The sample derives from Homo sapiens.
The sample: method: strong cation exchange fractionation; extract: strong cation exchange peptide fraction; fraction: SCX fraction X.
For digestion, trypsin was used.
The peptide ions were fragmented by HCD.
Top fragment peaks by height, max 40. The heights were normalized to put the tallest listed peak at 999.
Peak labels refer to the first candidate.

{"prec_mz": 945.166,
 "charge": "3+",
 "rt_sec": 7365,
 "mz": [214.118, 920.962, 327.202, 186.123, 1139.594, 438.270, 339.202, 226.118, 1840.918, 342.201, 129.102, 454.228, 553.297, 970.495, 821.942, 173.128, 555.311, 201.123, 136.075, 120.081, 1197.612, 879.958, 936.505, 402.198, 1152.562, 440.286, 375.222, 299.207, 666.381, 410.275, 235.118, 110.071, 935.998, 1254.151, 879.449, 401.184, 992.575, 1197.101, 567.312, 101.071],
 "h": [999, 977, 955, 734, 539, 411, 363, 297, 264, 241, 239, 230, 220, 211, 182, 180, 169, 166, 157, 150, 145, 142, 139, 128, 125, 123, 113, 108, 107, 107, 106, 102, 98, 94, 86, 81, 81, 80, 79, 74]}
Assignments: 1840.92 y19, 920.96 y19²⁺, 970.50 y20²⁺ +V, 1139.59 y23²⁺ +PQL, 1197.10 y24²⁺ +D, 214.12 b2 +NV, 327.20 b3 +L, 440.29 b4 +L, 555.31 b5 +D, 992.58 b9, 129.10 y1-H2O, 186.12 a2, 299.21 a3, 226.12 int PQ, 339.20 int PQL, 342.20 int LLD, 438.27 int PQLV, 454.23 int LDPQ, 101.07 imm Q, 110.07 imm H, 1197.61 y24²⁺ iso1
Potential peptides:
- NVLLDPQLVPGGGASEMAVAHALTEKSK at M+1: 0.60